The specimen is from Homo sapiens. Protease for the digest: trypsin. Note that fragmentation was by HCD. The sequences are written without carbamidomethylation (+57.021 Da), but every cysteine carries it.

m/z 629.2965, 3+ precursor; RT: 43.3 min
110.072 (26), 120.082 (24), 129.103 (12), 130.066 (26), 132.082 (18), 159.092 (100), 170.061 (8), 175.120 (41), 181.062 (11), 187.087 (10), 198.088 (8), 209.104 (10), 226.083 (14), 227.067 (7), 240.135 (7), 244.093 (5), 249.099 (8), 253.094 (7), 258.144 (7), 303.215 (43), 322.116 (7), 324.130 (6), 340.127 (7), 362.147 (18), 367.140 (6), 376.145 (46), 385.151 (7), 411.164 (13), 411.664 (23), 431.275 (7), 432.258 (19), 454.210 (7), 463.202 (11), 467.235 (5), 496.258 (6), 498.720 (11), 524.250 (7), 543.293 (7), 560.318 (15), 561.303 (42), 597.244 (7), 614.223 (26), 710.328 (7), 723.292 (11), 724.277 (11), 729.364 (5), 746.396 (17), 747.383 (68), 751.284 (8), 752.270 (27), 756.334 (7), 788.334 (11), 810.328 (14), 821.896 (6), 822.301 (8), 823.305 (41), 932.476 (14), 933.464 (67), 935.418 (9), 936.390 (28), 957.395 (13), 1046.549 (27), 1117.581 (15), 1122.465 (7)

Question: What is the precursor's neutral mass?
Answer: 1884.868 Da = 3 × (m/z − 1.00728).

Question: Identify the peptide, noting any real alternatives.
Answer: QDWSDHAIWWEQ(+0.98)KR
Estimated probability: 99%

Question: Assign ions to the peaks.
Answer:
mz,ion
110.072,imm. H
159.092,imm. W
175.120,y_1
209.104,internal-HA
226.083,b_2-H2O
227.067,b_2-NH3
244.093,b_2
253.094,internal-DH
258.144,internal-Q(+0.98)K
303.215,y_2
322.116,internal-SDH-H2O
324.130,internal-DHA
340.127,internal-SDH
376.145,b_6-H2O++
385.151,b_6++
411.164,internal-SDHA
411.664,b_7-H2O++
432.258,y_3
467.235,y_6++
543.293,y_4-H2O
561.303,y_4
614.223,b_5-H2O
729.364,y_5-H2O
747.383,y_5
751.284,b_6-H2O
752.270,b_6-NH3
821.896,y_12++
823.305,b_7-NH3
933.464,y_6
936.390,b_8-NH3
1046.549,y_7
1117.581,y_8
1122.465,b_9-NH3

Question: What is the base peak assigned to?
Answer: m/z 159.092, ion imm. W, the immonium ion of tryptophan.

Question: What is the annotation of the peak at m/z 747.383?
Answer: m/z 747.383 corresponds to y_5, i.e. the last 5 residues (WEQKR), charge 1+.

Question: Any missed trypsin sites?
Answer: Yes, 1: after K13.